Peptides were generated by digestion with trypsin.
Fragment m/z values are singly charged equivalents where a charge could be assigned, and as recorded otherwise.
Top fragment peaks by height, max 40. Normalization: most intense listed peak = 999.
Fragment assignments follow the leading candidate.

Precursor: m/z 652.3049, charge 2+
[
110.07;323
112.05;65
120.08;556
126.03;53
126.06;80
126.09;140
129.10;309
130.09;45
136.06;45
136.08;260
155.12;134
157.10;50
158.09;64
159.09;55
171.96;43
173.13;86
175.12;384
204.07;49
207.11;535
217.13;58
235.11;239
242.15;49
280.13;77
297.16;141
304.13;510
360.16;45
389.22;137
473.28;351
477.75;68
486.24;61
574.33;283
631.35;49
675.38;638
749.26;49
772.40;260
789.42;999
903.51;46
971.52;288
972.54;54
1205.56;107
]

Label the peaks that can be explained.
175.12 (y(1)), 473.28 (y(4)), 574.33 (y(5)), 675.38 (y(6)), 789.42 (y(7)), 235.11 (b(2)), 158.09 (y(1)-17), 772.40 (y(7)-17), 971.52 (y(9)-98), 304.13 (b(3)-98), 207.11 (a(2)), 242.15 (int QL), 120.08 (F immonium)

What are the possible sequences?
1. SFS[Phospho]LNTTGQLR (prob. 99%)